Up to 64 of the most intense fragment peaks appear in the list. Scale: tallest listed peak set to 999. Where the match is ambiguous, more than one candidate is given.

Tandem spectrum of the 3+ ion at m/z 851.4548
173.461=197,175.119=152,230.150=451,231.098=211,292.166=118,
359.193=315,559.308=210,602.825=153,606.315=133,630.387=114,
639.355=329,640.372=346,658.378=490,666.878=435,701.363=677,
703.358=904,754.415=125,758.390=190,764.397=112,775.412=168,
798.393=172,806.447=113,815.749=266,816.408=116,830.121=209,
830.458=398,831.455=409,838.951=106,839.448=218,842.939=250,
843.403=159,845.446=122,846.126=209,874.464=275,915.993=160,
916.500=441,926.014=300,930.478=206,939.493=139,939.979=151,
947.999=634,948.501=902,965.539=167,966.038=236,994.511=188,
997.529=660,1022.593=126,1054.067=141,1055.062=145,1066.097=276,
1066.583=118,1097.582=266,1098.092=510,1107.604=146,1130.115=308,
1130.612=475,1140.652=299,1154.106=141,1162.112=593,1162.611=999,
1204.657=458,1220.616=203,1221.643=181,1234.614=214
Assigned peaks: y1 +R 175.119, y5 606.315, y6 +P 703.358, y7 +K 831.455, y8 +Y 994.511, y9 +I 1107.604, y10 +P 1204.657, y10²⁺ 602.825, y11²⁺ +K 666.878, y14²⁺ +QTD 838.951, y15²⁺ +A 874.464, y16²⁺ +F 947.999, y17²⁺ +V 997.529, y18²⁺ +L 1054.067, y19²⁺ +S 1097.582, y20²⁺ +E 1162.112, b2 +TK 230.150, b3 +E 359.193, b5 +SL 559.308, b6 +V 658.378, b11 1220.616, b19²⁺ 1066.583, y6-CH4SO 639.355, y10-CH4SO 1140.652, y16-CH4SO²⁺ 915.993, y16-NH3²⁺ 939.493, y20-CH4SO²⁺ 1130.115, b6-H2O 640.372, b16-H2O²⁺ 916.500, b17-NH3²⁺ 965.539, a6 630.387, precursor-CH4SO³⁺ 830.121, precursor-H2O³⁺ 845.446, int(YK) 292.166, precursor-CH4SO³⁺ 13C 830.458, y16-NH3²⁺ 13C 939.979, y16²⁺ 13C 948.501, b17-NH3²⁺ 13C 966.038, y19²⁺ 13C 1098.092, y20-CH4SO²⁺ 13C 1130.612, y20²⁺ 13C 1162.611
Candidate peptides:
1. TKESLVFAQTDKPIYKPGQM[Oxidation]VR, 99%
Formula: C114H186N30O34S
Error: -1.7 ppm
Bond coverage: 16 of 21
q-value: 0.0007
Protein's organism: Mus musculus
Neutral mass: 2551.343 Da
Residues the ladder does not order: T1-K2, Q9-D11, G18-Q19, M20-V21

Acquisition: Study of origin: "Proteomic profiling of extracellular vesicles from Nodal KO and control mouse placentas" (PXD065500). The sample material stems from Mus musculus. Conditions of this sample: material: placental extracellular vesicles; time: embryonic day 10.5; extract: size exclusion chromatography EVs, gel band. Proteins were digested with trypsin. Spectrometer: Orbitrap Fusion.